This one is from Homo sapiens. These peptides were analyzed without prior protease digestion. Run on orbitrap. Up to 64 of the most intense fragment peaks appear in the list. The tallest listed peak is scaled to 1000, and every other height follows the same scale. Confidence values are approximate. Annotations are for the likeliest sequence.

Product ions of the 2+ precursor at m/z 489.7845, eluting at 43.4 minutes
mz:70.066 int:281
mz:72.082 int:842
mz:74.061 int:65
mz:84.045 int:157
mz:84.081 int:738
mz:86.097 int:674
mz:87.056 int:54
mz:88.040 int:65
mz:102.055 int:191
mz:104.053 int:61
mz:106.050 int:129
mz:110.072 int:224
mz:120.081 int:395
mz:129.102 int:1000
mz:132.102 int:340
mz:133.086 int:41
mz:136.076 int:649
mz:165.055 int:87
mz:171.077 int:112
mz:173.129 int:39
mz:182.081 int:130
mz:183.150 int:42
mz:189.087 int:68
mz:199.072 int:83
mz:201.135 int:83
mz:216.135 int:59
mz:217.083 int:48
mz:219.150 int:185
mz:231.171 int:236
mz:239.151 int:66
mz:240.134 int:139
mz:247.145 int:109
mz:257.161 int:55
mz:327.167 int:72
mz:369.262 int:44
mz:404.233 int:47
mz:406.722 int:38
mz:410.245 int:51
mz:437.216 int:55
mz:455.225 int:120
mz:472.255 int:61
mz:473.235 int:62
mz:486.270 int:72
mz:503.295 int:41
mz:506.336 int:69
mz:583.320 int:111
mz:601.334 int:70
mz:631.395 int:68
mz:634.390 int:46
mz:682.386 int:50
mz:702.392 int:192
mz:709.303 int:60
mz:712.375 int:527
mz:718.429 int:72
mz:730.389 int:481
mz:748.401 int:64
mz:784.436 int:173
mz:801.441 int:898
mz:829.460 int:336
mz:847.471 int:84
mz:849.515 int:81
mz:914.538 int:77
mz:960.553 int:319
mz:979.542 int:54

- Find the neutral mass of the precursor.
  977.554 Da, calculated as (m/z − 1.00728) × 2.

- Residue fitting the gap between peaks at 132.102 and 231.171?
  A residue mass of 99.068, that of valine (V), matches the observed gap of 99.069.

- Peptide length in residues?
  8 residues.

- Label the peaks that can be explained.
  132.10 (y1+ +L), 231.17 (y2+ +V), 506.34 (y4+ +KF), 634.39 (y5+ +Q), 849.52 (y7+ +SK), 217.08 (b2+ +ES), 473.24 (b4+ +KQ), 601.33 (b5+ +K), 748.40 (b6+ +F), 847.47 (b7+ +V), 199.07 (b2-H2O+), 327.17 (b3-H2O+), 455.23 (b4-H2O+), 583.32 (b5-H2O+), 730.39 (b6-H2O+), 829.46 (b7-H2O+), 102.06 (a1+), 189.09 (a2+), 404.23 (internal QKF), 503.30 (internal QKFV), 72.08 (immonium V), 84.05 (immonium E-H2O), 84.08 (immonium K-NH3), 86.10 (immonium L/I), 120.08 (immonium F)

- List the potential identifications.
  ESKQKFVL
Conf.: 0.99

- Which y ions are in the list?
  y1, y2, y4, y5 and y7.

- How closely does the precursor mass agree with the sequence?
  Taking 489.7846 as the calculated m/z, the error equals -0.1 ppm.

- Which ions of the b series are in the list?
  b2, b4, b5, b6 and b7.